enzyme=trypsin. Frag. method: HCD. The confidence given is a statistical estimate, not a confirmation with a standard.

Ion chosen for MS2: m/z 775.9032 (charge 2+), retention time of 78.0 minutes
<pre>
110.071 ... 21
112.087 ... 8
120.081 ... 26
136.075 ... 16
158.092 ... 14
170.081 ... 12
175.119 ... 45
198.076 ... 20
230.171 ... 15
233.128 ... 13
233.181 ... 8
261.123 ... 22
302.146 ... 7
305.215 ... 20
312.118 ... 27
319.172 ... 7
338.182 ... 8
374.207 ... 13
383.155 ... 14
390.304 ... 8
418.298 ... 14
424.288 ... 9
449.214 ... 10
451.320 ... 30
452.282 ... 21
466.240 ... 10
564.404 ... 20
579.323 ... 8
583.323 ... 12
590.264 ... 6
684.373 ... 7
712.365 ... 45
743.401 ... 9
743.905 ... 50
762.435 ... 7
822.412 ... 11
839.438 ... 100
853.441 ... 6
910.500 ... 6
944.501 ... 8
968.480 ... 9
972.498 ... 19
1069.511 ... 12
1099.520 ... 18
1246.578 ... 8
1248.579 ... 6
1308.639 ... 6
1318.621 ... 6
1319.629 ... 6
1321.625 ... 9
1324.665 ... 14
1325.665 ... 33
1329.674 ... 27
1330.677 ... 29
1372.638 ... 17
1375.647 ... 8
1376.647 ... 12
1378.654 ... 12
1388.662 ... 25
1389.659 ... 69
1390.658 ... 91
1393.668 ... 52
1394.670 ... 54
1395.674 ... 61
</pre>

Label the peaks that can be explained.
112.087 immonium R-NH3, 120.081 immonium F, 136.075 immonium Y, 158.092 y1-NH3, 175.119 y1, 302.146 y3-NH3, 305.215 whole tag, 319.172 y3, 374.207 int. PYI, 424.288 a1, 449.214 y4-NH3, 452.282 b1, 466.240 y4, 579.323 y5, 583.323 b2, 684.373 a3, 712.365 b3, 822.412 y7-NH3, 839.438 y7, 968.480 y8, 1099.520 y9

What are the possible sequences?
- [TMTpro]-FMEPYIFGSR	high, 99%